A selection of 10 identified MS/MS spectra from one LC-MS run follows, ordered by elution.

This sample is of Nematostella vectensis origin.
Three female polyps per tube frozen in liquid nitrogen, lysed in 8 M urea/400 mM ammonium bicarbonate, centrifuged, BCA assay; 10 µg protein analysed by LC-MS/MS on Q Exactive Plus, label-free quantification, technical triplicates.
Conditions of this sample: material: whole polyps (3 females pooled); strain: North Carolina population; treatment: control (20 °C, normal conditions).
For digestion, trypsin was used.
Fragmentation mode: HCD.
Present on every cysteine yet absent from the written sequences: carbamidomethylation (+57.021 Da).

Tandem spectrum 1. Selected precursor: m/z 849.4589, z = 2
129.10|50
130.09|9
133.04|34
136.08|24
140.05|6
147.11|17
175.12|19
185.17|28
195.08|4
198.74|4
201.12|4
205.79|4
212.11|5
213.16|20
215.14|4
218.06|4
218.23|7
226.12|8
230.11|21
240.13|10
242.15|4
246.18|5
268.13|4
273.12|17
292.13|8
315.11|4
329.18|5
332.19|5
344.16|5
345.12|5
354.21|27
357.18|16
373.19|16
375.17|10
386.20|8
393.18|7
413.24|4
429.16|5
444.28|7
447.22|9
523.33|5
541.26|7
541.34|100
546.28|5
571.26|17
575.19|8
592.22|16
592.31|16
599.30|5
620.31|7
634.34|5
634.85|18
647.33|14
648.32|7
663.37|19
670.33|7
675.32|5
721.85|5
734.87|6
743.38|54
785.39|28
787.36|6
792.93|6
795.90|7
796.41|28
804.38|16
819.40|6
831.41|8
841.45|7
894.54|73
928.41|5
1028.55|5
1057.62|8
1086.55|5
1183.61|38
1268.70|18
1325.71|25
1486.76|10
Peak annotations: y1 +K 147.11 | y2 +V 246.18 | y4 +PT 444.28 | y5 +P 541.34 | y8 +PQK 894.54 | y9 +Y 1057.62 | y11 +PN 1268.70 | y11²⁺ 634.85 | y12 +G 1325.71 | y12²⁺ 663.37 | y13²⁺ +C 743.38 | b2 +IV 213.16 | b3 +C 373.19 | b7 804.38 | y1-H2O 129.10 | y1-NH3 130.09 | y5-H2O 523.33 | y13-NH3²⁺ 734.87 | a2 185.17 | int. TV 201.12 | int. PN 212.11 | int. CG 218.06 | int. PQ 226.12 | int. CGP 315.11 | int. PQK 354.21 | int. PNY 375.17 | int. CGPN 429.16 | immonium C(cam) 133.04 | immonium Y 136.08
Best match: IVCGPNYPQKPPTVK - 99%
Intensity explained: 57%; Taxon: Nematostella vectensis

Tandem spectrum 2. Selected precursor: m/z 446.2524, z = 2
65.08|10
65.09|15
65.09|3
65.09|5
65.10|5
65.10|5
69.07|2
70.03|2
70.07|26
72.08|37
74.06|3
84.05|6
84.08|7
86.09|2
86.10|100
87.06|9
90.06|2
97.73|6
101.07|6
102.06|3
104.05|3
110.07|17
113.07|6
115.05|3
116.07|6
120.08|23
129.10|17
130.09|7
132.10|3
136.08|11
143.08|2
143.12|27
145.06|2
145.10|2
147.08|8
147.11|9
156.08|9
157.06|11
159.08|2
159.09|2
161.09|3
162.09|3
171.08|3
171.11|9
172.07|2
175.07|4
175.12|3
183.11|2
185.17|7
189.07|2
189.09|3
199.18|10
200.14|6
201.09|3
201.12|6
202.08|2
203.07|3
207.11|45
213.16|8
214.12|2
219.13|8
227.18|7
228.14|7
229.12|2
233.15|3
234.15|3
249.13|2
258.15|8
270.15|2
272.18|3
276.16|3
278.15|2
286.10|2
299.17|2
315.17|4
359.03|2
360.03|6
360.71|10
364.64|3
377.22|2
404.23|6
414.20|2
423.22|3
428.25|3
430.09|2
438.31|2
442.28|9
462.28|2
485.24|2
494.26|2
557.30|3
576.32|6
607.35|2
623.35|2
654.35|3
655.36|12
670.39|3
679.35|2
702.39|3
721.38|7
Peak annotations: y1 +K 147.11 | y2 +E 276.16 | y3 +F 423.22 | y4 +A 494.26 | y5 +L 607.35 | y6 +N 721.38 | b2 +AV 171.11 | y1-H2O 129.10 | y1-NH3 130.09 | y2-H2O 258.15 | a2 143.12 | int. NLA 299.17 | immonium V 72.08 | immonium E-H2O 84.05 | immonium K-NH3 84.08 | immonium L/I 86.10 | immonium N 87.06 | immonium E 102.06 | immonium F 120.08
Best match: AVNLAFEK - 98%
Intensity explained: 39%; Taxon: Nematostella vectensis

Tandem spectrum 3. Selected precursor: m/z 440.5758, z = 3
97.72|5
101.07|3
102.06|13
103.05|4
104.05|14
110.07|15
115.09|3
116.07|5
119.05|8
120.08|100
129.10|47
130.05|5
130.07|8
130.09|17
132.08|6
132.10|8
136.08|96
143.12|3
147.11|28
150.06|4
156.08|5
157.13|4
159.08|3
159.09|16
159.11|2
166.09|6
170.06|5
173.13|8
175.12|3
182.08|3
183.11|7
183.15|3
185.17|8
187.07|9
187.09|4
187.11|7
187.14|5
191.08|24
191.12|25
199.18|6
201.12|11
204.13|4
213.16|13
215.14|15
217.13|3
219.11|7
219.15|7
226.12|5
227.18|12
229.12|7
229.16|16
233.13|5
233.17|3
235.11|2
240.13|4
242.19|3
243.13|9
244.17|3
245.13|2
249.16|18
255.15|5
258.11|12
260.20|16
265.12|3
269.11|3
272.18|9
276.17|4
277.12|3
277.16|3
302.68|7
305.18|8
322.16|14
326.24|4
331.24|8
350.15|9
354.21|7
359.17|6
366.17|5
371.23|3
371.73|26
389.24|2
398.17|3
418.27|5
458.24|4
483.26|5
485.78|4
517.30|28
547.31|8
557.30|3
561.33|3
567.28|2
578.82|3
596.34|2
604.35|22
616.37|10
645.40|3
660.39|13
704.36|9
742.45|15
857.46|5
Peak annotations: y1 +K 147.11 | y2 +I 260.20 | y3 +E 389.24 | y5 +QK 645.40 | y6 +P 742.45 | y6²⁺ 371.73 | y8²⁺ +LD 485.78 | y9²⁺ +W 578.82 | b2 +YW 350.15 | y1-H2O 129.10 | y1-NH3 130.09 | y2-H2O 242.19 | y3-H2O 371.23 | a2 322.16 | int. PQKE 483.26 | immonium Q 101.07 | immonium E 102.06 | immonium Y 136.08 | immonium W 159.09
Best match: YWLDPQKEIK - 99%
Intensity explained: 33%; Taxon: Nematostella vectensis

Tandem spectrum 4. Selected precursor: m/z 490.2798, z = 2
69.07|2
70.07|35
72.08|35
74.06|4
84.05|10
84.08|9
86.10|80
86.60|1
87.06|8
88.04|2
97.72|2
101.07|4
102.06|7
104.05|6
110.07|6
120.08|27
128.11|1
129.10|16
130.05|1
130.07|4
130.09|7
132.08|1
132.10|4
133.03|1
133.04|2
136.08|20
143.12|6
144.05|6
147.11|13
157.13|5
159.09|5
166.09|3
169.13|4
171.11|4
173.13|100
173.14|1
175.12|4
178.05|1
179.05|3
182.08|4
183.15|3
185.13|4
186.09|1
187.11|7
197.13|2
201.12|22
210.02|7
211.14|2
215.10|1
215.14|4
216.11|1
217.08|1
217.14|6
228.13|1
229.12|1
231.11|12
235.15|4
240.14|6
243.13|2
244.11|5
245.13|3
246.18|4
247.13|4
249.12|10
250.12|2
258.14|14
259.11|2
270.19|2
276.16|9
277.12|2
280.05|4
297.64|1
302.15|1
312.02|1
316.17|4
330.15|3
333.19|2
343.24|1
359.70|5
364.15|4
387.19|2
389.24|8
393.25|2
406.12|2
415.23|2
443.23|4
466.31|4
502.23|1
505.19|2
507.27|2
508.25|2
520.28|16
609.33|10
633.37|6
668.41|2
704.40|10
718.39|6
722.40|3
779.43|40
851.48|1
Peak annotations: y1 +K 147.11 | y2 +V 246.18 | y3 +F 393.25 | y5 +SE 609.33 | y6 +L 722.40 | y7 +G 779.43 | b2 +SL 201.12 | b3 +G 258.14 | y1-H2O 129.10 | y1-NH3 130.09 | y6-H2O 704.40 | b3-H2O 240.14 | a2 173.13 | int. LG-CO 143.12 | int. LG 171.11 | int. SE 217.08 | int. EF-CO 249.12 | int. EF-H2O 259.11 | int. EF 277.12 | int. SEF 364.15 | int. GLSE 387.19 | immonium V 72.08 | immonium E-H2O 84.05 | immonium K-NH3 84.08 | immonium L/I 86.10 | immonium E 102.06 | immonium F 120.08
Best match: SLGLSEFVK - 99%
Intensity explained: 59%; Taxon: Nematostella vectensis

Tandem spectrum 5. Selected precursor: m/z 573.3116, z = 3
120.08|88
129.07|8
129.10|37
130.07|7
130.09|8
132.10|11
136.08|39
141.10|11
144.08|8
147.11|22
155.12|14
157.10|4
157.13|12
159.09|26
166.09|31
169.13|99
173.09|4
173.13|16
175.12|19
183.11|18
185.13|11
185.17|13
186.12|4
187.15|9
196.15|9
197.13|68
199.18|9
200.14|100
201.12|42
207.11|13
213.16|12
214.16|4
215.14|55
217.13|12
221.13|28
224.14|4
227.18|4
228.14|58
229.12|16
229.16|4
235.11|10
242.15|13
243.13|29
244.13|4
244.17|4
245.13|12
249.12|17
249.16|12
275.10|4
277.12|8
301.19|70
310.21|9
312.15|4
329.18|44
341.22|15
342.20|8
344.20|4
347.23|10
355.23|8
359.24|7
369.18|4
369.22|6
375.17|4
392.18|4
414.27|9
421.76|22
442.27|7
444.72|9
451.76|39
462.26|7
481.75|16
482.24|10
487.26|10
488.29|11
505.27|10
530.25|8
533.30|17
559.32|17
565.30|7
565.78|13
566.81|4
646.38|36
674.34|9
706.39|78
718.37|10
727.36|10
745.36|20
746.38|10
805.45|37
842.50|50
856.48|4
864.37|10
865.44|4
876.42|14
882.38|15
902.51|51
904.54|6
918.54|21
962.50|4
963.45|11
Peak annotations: y1 +K 147.11 | y3 +SI 347.23 | y4 +D 462.26 | y5 +A 533.30 | y6 +I 646.38 | y8 +PV 842.50 | y8²⁺ 421.76 | b3²⁺ +SKD 166.09 | b6 +LTE 674.34 | b8 +AM 876.42 | y1-H2O 129.10 | y1-NH3 130.09 | b7-H2O 727.36
Best match: SKDLTEAMPVIADSIK - 90%
Intensity explained: 14%; Taxon: Nematostella vectensis

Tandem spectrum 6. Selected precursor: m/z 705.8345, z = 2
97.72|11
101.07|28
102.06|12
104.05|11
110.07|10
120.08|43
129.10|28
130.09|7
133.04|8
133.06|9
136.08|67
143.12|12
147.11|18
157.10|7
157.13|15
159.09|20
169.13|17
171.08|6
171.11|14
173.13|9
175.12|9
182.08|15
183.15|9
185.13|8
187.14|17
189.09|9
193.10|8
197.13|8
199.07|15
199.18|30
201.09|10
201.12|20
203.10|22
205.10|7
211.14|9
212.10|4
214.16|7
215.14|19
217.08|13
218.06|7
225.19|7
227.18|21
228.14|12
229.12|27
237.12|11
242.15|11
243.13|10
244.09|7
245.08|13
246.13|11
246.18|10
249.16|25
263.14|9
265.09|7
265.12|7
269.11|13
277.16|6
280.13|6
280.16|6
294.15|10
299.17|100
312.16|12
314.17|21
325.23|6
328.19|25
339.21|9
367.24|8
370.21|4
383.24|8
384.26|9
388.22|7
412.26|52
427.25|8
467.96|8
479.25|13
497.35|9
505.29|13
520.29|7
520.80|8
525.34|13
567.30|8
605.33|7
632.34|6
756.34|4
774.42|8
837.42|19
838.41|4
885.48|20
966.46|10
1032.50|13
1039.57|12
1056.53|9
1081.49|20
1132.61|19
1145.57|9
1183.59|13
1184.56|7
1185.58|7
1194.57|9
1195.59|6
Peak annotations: y1 +K 147.11 | y2 +V 246.18 | y5 +EMV 605.33 | y7 +MT 837.42 | y8 +E 966.46 | y9 +D 1081.49 | y10 +L 1194.57 | b2 +ES 217.08 | y1-H2O 129.10 | y1-NH3 130.09 | b2-H2O 199.07 | b3-H2O 312.16 | a1 102.06 | a2 189.09 | immonium M 104.05
Best match: ESLDEMTEMVVK - 90%
Intensity explained: 15%; Taxon: Nematostella vectensis

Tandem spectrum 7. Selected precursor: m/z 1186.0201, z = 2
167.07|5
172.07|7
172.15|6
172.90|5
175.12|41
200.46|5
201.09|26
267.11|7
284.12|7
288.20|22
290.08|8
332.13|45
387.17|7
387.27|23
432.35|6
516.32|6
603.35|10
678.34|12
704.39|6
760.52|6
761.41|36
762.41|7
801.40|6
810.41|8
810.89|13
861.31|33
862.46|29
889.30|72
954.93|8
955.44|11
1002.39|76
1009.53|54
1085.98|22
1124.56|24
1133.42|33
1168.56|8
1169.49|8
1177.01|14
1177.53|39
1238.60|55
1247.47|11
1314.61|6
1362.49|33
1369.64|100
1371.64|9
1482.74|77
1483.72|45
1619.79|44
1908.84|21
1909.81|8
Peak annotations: y1 +R 175.12 | y2 +L 288.20 | y3 +V 387.27 | y4 +E 516.32 | y5 +S 603.35 | y6 +T 704.39 | y7 +G 761.41 | y8 +T 862.46 | y9 +F 1009.53 | y10 +D 1124.56 | y11 +N 1238.60 | y12 +M 1369.64 | y13 +L 1482.74 | y14 +H 1619.79 | y14²⁺ 810.41 | y16 +CE 1908.84 | y16²⁺ 954.93 | y18²⁺ +MM 1085.98 | b2 +AE 201.09 | b3 +M 332.13 | b7 889.30 | b8 +L 1002.39 | b9 +M 1133.42 | b10 +N 1247.47 | b11 +D 1362.49 | y14-H2O²⁺ 801.40 | a7 861.31 | precursor-H2O²⁺ 1177.01 | int. EH 267.11 | int. CE 290.08 | y16²⁺ 13C 955.44
Best match: AEMMCEHLMNDFTGTSEVLR - 99%
Intensity explained: 82%; Taxon: Nematostella vectensis

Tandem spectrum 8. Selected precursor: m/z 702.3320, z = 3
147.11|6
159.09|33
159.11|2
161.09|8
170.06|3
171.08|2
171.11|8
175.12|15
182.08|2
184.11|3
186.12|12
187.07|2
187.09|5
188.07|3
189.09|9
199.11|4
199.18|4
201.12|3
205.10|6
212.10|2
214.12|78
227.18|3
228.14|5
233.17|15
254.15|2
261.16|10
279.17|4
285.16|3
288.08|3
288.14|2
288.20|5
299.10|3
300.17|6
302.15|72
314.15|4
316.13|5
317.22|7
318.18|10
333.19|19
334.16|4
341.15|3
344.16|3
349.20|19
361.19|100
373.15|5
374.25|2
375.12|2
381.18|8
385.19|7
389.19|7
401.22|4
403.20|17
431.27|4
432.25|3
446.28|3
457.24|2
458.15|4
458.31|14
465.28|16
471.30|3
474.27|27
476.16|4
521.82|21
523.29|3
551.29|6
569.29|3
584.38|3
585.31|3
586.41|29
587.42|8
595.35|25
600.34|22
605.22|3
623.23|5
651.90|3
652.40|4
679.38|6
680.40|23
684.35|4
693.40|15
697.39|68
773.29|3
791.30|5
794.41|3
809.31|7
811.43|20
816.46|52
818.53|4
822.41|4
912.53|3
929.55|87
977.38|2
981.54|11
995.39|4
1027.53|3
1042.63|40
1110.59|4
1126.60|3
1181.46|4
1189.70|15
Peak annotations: y1 +K 147.11 | y3 +GI 317.22 | y3²⁺ 159.11 | y4 +D 432.25 | y6 +PA 600.34 | y7 +P 697.39 | y7²⁺ 349.20 | y8 +N 811.43 | y10 +GL 981.54 | y11 +E 1110.59 | b2 +TS 189.09 | b5 +DGD 476.16 | b6 +F 623.23 | b7 +W 809.31 | b8 +W 995.39 | b10 +EG 1181.46 | y7-H2O 679.38 | y8-NH3 794.41 | b2-H2O 171.08 | b5-H2O 458.15 | b6-H2O 605.22 | b7-H2O 791.30 | b8-H2O 977.38 | a2 161.09 | int. GLN 285.16 | int. DGD 288.08 | int. PADG 341.15 | int. WEG 373.15 | int. SDGD 375.12 | int. PPAD 381.18 | int. PPADGI 551.29 | immonium W 159.09
Best match: TSDGDFWWEGLNPPADGIK - 99%
Intensity explained: 25%; Taxon: Nematostella vectensis

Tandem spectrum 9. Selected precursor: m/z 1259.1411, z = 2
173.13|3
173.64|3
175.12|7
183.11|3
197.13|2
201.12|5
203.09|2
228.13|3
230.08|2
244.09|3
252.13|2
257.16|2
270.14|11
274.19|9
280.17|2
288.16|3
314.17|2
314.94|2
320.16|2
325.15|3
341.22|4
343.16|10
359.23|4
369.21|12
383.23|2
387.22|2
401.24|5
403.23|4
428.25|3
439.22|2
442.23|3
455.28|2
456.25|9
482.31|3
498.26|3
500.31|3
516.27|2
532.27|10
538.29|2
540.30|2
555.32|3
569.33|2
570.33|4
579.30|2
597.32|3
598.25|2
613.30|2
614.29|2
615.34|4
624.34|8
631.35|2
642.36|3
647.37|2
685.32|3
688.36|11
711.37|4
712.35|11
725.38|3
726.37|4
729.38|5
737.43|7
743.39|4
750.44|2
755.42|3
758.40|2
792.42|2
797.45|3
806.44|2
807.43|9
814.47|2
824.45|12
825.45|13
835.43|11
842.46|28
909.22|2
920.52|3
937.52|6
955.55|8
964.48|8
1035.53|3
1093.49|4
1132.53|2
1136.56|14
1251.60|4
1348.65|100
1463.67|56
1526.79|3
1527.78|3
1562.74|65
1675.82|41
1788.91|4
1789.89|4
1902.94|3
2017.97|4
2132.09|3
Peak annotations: y1 +R 175.12 | y2 +V 274.19 | y3 +E 403.23 | y4 +E 532.27 | y6 +GV 688.36 | y7 +F 835.43 | y8 +E 964.48 | y10 +TA 1136.56 | y11 +D 1251.60 | y12 +P 1348.65 | y13 +D 1463.67 | y14 +V 1562.74 | y15 +I 1675.82 | y16 +L 1788.91 | y17 +N 1902.94 | y18 +D 2017.97 | b2 +VT 201.12 | b3 +S 288.16 | b4 +V 387.22 | b5 +L 500.31 | b6 +D 615.34 | b7 +N 729.38 | b8 +L 842.46 | b9 +I 955.55 | y2-NH3 257.16 | b2-H2O 183.11 | b3-H2O 270.14 | b4-H2O 369.21 | b6-H2O 597.32 | b7-H2O 711.37 | b7-NH3 712.35 | b8-H2O 824.45 | a2 173.13 | a4 359.23 | a8 814.47 | int. NL 228.13 | int. DN 230.08 | int. NLI 341.22 | int. LDN 343.16 | int. TSVL 401.24 | int. VLDN 442.23 | int. LDNL 456.25
Best match: VTSVLDNLIVDPDTAEFGVEEVR - 90%
Intensity explained: 75%; Taxon: Nematostella vectensis

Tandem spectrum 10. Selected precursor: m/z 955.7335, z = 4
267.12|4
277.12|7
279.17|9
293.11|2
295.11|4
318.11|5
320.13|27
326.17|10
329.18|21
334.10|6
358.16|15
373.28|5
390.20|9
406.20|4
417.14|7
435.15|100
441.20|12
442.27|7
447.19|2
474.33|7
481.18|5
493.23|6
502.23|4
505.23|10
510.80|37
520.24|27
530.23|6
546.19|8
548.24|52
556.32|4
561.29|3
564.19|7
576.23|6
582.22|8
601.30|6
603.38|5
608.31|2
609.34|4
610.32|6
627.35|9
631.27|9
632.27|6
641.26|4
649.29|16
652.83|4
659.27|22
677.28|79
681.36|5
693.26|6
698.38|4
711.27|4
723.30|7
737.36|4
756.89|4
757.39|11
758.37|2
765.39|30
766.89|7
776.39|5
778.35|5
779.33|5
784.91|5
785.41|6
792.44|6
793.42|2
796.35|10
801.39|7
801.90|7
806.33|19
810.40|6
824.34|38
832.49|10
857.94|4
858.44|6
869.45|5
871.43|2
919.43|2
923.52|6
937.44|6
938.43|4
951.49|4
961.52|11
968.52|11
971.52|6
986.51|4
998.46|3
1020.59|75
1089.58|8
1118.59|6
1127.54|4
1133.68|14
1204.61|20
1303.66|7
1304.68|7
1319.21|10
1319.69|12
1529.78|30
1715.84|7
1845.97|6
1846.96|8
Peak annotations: y3 +LLK 373.28 | y4 +T 474.33 | y5 +E 603.38 | y7 +TQ 832.49 | y8 +E 961.52 | y9 +Q 1089.58 | y10 +D 1204.61 | y11 +V 1303.66 | y13 +PE 1529.78 | y13²⁺ 765.39 | y15 +GE 1715.84 | b3 +SQL 329.18 | b4 +L 442.27 | b6 +NA 627.35 | b7 +A 698.38 | b9 +GN 869.45 | b10 +V 968.52 | y13-NH3²⁺ 756.89 | b6-H2O 609.34 | b6-NH3 610.32 | b7-NH3 681.36 | b10-NH3 951.49 | int. MGE 318.11 | int. PEV 326.17 | int. LEY 406.20 | int. PEVD 441.20 | int. EYMG 481.18 | y11 13C 1304.68
Best match: SQLLNAAGNVGSSGAQLLEYMGEPEVDQETQETLLK - 90%
Intensity explained: 23%; Taxon: Nematostella vectensis